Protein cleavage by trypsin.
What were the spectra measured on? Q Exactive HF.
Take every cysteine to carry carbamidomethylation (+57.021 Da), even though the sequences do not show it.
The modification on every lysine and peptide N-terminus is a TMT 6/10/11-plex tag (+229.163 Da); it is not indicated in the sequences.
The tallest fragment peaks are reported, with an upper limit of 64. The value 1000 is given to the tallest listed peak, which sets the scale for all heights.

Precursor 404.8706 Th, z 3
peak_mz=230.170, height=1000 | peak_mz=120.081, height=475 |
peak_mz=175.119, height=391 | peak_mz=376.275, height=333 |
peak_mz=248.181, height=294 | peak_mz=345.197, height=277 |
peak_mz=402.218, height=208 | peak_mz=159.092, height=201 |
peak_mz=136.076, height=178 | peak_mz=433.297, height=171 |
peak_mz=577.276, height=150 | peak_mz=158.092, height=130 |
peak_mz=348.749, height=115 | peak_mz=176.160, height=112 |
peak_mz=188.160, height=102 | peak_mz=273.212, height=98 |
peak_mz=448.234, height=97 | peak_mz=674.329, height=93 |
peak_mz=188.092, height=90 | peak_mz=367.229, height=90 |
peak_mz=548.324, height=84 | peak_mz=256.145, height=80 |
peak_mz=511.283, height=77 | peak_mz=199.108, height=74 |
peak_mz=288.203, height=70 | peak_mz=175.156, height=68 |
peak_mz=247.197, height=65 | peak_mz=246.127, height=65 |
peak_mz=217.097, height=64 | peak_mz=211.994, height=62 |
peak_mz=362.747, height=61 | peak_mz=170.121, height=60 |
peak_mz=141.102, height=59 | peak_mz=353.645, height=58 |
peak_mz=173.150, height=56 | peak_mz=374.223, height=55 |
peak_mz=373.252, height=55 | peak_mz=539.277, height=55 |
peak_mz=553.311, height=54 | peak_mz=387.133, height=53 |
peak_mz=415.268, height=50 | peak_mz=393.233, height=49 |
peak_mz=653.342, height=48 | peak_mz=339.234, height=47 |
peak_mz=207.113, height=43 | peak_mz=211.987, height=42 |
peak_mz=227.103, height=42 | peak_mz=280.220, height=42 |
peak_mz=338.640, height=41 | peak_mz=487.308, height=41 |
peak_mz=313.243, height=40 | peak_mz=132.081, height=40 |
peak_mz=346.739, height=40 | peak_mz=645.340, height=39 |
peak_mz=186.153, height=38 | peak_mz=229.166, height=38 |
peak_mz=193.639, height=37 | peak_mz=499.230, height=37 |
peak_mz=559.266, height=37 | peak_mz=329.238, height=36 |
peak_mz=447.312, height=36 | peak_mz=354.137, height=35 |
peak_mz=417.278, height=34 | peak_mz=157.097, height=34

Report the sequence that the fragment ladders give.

The precursor ion at m/z 404.8706 carries charge 3+, so its neutral mass is 1211.590 Da.

y ladder, read from the C-terminal end, beginning with water plus a proton (19.018):
y1 175.119: +156.101 = R
y2 288.203: +113.084 = L/I
y3 448.234: +160.031 = C(+57.02)
y4 577.276: +129.042 = E
y5 674.329: +97.053 = P
From the end of the y ladder to the whole peptide (MH+): 538.27 = a gap, not read here

b series from the N-terminal end, starting value H+ (1.007):
b1 345.197: +344.190 = tentatively D, after taking off the terminal +229.16
b2 402.218: +57.021 = G
b3 539.277: +137.059 = H

Result: [344.190 Da]GHPECLR, incomplete where a mass is shown. Mass does not tell L from I, so L stands for either.

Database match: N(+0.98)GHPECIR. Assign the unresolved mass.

- (+229.16)-N(+0.98): calculated 344.190, observed 344.190
The peptide's calculated mass is 1211.592 Da.

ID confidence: 99%
Peak labels: 230.170 cleaved tag; 175.119 y1; 345.197 b1; 402.218 b2; 577.276 y4; 158.092 y1-17; 448.234 y3; 674.329 y5; 511.283 a3; 288.203 y2; 374.223 a2; 539.277 b3; 387.133 int PEC; 559.266 y4-18